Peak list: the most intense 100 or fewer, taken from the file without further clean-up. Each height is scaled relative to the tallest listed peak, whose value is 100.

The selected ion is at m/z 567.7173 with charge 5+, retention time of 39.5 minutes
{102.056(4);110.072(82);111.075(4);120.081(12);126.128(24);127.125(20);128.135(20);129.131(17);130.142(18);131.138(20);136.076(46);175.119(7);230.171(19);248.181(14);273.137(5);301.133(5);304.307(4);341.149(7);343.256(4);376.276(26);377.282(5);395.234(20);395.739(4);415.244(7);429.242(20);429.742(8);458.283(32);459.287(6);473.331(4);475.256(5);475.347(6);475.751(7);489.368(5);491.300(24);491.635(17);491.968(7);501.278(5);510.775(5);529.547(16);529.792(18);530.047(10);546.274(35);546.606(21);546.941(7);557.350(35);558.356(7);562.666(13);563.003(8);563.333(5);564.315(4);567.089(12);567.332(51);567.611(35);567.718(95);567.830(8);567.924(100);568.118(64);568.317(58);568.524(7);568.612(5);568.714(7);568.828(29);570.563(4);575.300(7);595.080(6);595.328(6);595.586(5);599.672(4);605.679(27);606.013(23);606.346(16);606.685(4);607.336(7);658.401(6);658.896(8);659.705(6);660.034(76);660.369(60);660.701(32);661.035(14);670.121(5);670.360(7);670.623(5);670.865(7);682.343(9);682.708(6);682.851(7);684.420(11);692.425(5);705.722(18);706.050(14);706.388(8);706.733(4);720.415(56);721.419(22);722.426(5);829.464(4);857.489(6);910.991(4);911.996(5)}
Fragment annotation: y1 175.119; y4 2+ 395.234; y6 2+ 501.278; y8 3+ 491.300; y10 3+ 562.666; y11 3+ 605.679; y12 3+ 660.034; y13 3+ 705.722; b1 343.256; b2 458.283; b3 557.350; b4 720.415; b5 857.489; b5 2+ 429.242; b6 2+ 510.775; b7 2+ 575.300; b9 2+ 682.343; b13 3+ 682.708; a4 692.425; prec-NH3 5+ 564.315; prec 5+ 567.718; YH-CO internal 273.137; YH internal 301.133; immonium E 102.056; immonium H 110.072; immonium Y 136.076; intact tag 230.171; reporter 126.128; reporter 127.125; reporter 128.135; reporter 129.131; reporter 130.142; reporter 131.138; immonium H 13C 111.075; y4 2+ 13C 395.739; b5 2+ 13C 429.742; b2 13C 459.287; y8 3+ 13C 491.635; y8 3+ 13C2 491.968; b3 13C 558.356; y10 3+ 13C 563.003; y10 3+ 13C2 563.333; y11 3+ 13C 606.013; y11 3+ 13C2 606.346; y11 3+ 13C3 606.685; y12 3+ 13C 660.369; y12 3+ 13C2 660.701; y12 3+ 13C3 661.035; b9 2+ 13C 682.851; y13 3+ 13C 706.050; y13 3+ 13C2 706.388; b4 13C 721.419; b4 13C2 722.426
What it could be: {"[TMT6plex]-IDVYHYEVDIK[TMT6plex]PDK[TMT6plex]C[Carbamidomethyl]PR": 0.99}
Mods: a TMT 6/10/11-plex tag on the N-terminus, a TMT 6/10/11-plex tag on K11, a TMT 6/10/11-plex tag on K14 and carbamidomethylation on C15
Mass error: +3.4 ppm
Intensity explained: 60%
Bonds covered: 11 of 16
Measured neutral mass: 2833.550 Da
Residues the ladder does not order: V8-D9, I10-K11, P12-D13, K14-P16

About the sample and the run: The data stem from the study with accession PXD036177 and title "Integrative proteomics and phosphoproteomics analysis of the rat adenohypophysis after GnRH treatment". Species: Rattus norvegicus. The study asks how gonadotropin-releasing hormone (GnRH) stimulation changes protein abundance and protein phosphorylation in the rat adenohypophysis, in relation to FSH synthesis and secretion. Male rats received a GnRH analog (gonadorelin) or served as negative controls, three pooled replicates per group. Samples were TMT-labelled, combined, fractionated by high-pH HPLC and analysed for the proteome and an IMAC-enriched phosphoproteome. Sample conditions: material: adenohypophysis; multiplexed conditions: negative control and GnRH (gonadorelin) treated. Peptides were produced with trypsin as the protease. Instrument and fragmentation method: Q Exactive HF, HCD.